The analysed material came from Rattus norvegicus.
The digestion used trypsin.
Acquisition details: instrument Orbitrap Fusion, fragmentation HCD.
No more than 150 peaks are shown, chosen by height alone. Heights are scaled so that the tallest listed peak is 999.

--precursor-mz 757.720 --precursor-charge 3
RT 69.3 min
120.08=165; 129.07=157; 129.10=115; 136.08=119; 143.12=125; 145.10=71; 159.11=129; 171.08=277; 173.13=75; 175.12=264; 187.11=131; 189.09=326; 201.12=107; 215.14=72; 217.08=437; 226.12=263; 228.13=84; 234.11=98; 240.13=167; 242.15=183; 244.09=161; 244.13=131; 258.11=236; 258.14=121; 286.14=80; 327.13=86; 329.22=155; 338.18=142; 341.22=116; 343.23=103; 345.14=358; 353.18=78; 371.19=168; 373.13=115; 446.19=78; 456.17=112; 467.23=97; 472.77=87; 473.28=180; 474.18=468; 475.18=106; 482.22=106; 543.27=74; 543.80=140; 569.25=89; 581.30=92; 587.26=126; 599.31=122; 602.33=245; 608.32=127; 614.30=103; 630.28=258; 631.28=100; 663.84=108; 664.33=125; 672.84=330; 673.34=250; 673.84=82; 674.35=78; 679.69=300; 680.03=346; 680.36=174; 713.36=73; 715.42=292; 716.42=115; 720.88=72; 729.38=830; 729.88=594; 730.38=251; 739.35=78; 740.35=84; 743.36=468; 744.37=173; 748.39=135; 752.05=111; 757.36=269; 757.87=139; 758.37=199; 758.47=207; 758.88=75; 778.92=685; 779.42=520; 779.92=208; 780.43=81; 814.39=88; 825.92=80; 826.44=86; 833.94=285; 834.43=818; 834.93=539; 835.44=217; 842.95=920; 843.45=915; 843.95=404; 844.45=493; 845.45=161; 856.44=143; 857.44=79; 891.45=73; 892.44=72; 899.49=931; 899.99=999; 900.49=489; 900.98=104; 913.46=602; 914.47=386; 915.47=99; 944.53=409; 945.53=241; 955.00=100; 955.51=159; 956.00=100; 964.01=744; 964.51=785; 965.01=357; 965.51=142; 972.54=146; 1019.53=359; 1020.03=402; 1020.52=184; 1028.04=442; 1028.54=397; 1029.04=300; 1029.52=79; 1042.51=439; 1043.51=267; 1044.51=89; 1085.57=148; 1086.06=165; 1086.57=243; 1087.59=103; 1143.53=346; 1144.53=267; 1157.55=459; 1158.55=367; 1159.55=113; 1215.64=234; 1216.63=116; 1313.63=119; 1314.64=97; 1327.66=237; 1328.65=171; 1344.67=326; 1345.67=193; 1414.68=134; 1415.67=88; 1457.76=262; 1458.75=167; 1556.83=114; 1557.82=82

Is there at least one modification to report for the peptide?
Nope.

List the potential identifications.
TDQEIQVLEENKELENALR - very high, 99%

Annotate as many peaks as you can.
y1 at 175.12; a2 at 189.09; b2 at 217.08; internal QV at 228.13; internal KE-H2O at 240.13; internal IQ at 242.15; internal DQ at 244.09; internal QE at 258.11; internal KE at 258.14; b3-H2O at 327.13; internal IQV at 341.22; b3 at 345.14; internal QEI-H2O at 353.18; internal QEI at 371.19; a4 at 446.19; b4-H2O at 456.17; y4 at 473.28; b4 at 474.18; b4 iso1 at 475.18; y9(2+) at 543.80; b5-H2O at 569.25; b5 at 587.26; y10-H2O(2+) at 599.31; y5 at 602.33; y10(2+) at 608.32; y11-H2O(2+) at 663.84; y11-NH3(2+) at 664.33; y11(2+) at 672.84; y11(2+) iso1 at 673.34; y11(2+) iso2 at 673.84; y11(2+) iso3 at 674.35; y6 at 715.42; y6 iso1 at 716.42; y12-NH3(2+) at 720.88; y12(2+) at 729.38; y12(2+) iso1 at 729.88; y12(2+) iso2 at 730.38; parent-NH3(3+) at 752.05; y13(2+) at 778.92; y13(2+) iso1 at 779.42; y13(2+) iso2 at 779.92; y13(2+) iso3 at 780.43; b7 at 814.39; y7-H2O at 826.44; y14-H2O(2+) at 833.94; y14-NH3(2+) at 834.43; y14-NH3(2+) iso1 at 834.93; y14-NH3(2+) iso2 at 835.44; y14(2+) at 842.95; y14(2+) iso1 at 843.45; y14(2+) iso2 at 843.95; y14(2+) iso3 at 844.45; y15(2+) at 899.49; y15(2+) iso1 at 899.99; y15(2+) iso2 at 900.49; y15(2+) iso3 at 900.98; y16-H2O(2+) at 955.00; y16-H2O(2+) iso1 at 955.51; y16(2+) at 964.01; y16(2+) iso1 at 964.51; y16(2+) iso2 at 965.01; y16(2+) iso3 at 965.51; y8 at 972.54; y17-NH3(2+) at 1019.53; y17-NH3(2+) iso1 at 1020.03; y17-NH3(2+) iso2 at 1020.52; y17(2+) at 1028.04; y17(2+) iso1 at 1028.54; y17(2+) iso2 at 1029.04; y10 at 1215.64; y11-NH3 at 1327.66; y11-NH3 iso1 at 1328.65; y11 at 1344.67; y11 iso1 at 1345.67; y12 at 1457.76; y13 at 1556.83
Probably co-isolated: VSGLDEGLLYEYR, charge 2, m/z 757.38; its peaks: b2 at 187.11; b3 at 244.13; y2 at 338.18; y3 at 467.23; y4 at 630.28; y9 at 1157.55; y12 at 1414.68